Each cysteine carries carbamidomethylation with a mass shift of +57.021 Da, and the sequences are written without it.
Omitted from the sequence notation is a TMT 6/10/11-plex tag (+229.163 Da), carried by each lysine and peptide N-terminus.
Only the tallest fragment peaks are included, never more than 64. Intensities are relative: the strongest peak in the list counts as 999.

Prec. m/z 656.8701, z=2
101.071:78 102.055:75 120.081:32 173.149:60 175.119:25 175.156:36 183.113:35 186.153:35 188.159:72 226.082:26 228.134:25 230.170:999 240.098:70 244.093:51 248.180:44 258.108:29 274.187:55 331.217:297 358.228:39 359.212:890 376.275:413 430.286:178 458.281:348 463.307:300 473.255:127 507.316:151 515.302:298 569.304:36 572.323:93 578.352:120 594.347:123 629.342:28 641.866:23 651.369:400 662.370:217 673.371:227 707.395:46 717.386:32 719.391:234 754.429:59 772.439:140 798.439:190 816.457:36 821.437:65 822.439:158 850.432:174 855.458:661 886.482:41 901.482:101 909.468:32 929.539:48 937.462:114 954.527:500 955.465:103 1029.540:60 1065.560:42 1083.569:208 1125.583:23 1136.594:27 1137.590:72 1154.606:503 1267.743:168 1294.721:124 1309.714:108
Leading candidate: EVGFGMSK (prob. 99%)
Chemical formula: C53[13C]8H99N11[15N]2O16S; Calculated mass: 1311.7263 Da; Matched intensity: 66%; Backbone bonds with an ion: 7 of 7; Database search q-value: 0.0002; Neutral mass: 1311.726 Da; Order not shown by the fragments: none
Peak labels: 102.055 -> imm E, 120.081 -> imm F, 230.170 -> whole tag, 331.217 -> a1, 359.212 -> b1, 376.275 -> y1, 430.286 -> a2, 458.281 -> b2, 463.307 -> y2, 515.302 -> b3, 594.347 -> y3, 651.369 -> y4, 662.370 -> b4, 719.391 -> b5, 798.439 -> y5, 822.439 -> a6, 850.432 -> b6, 855.458 -> y6, 909.468 -> a7, 937.462 -> b7, 954.527 -> y7

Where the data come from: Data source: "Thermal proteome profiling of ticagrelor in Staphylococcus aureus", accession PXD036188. Taxon: Staphylococcus aureus. Conditions of this sample: tmt mix: ticagrelor doses and temperatures (2D thermal proteome profiling). The peptides come from proteins digested with trypsin. Mass spectrometer used: Q Exactive.